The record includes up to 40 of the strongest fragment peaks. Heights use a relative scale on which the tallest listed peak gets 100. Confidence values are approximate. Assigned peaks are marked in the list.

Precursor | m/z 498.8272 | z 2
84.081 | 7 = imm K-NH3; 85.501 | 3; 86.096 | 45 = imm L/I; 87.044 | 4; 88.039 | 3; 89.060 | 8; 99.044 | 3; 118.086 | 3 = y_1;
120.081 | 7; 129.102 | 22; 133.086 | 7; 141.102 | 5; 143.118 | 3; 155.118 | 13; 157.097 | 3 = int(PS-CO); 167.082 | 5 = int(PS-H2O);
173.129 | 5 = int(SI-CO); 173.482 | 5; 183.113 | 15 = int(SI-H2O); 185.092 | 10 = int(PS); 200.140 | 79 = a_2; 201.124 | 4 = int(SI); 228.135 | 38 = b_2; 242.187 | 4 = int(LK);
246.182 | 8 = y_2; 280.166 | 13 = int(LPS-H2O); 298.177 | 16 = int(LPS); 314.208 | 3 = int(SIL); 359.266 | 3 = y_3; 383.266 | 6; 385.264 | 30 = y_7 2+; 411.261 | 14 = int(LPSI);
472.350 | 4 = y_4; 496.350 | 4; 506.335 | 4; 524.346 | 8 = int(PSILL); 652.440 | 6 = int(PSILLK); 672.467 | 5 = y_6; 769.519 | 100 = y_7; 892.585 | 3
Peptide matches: {"NLPSILLKV": "99%"}
Formula: C47H85N11O12; Explained intensity: 81%; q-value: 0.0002; Source protein: Small subunit processome component 20 homolog (UTP20, O75691); Position in protein: 1842-1850; Residues whose order the peaks leave open: N1-L2, S4-I5

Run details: Species: Homo sapiens. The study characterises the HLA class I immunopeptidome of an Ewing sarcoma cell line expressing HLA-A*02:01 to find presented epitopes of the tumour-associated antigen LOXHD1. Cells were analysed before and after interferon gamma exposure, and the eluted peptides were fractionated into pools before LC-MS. Sample conditions: run type: fraction series; strain: SK-N-MC expressing HLA-A*02:01; material: cells; health: Ewing sarcoma; treatment: interferon gamma; dose: 100 IU/mL; time: 24 h; extract: HLA class I peptides (bb7.2 immunoprecipitation); fraction: 4. No protease was added before measurement. Mass spectrometer: Orbitrap Fusion. Fragmentation method: HCD.